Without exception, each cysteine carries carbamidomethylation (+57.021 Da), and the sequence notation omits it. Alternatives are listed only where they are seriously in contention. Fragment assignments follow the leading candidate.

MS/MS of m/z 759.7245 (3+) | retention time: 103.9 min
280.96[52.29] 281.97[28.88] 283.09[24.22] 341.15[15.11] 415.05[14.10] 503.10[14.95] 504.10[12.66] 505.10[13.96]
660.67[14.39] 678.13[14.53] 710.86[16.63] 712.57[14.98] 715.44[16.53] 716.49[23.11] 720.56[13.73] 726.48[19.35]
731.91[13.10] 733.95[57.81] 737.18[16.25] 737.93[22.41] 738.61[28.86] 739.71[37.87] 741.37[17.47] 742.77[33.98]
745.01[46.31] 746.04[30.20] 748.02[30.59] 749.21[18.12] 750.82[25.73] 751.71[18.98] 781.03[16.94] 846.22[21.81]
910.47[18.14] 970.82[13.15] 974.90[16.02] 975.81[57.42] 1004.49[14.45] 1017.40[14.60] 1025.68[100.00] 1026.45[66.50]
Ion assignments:
505.10 → y4
716.49 → y12++
910.47 → y16++
974.90 → y17++
1025.68 → y18++
745.01 → b14++ or y13++
846.22 → y15++ or b8
Putative peptide: NLTEEMAGLDETIAK[Carbamyl]LTKEK, probability 20%; NLTEEMAGLDETIAKLTK[Carbamyl]EK, probability 15%; anything else, probability 65%
Too few site-determining ions to place the modification firmly.
Observed mass: 2276.152 Da

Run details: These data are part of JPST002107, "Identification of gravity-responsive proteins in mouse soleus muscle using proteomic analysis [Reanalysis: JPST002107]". The sample was taken from Mus musculus. Proteolysis: trypsin. Instrument: LTQ Orbitrap Elite (fragmentation by CID). Fragment masses are of low resolution, good to about 0.5 m/z.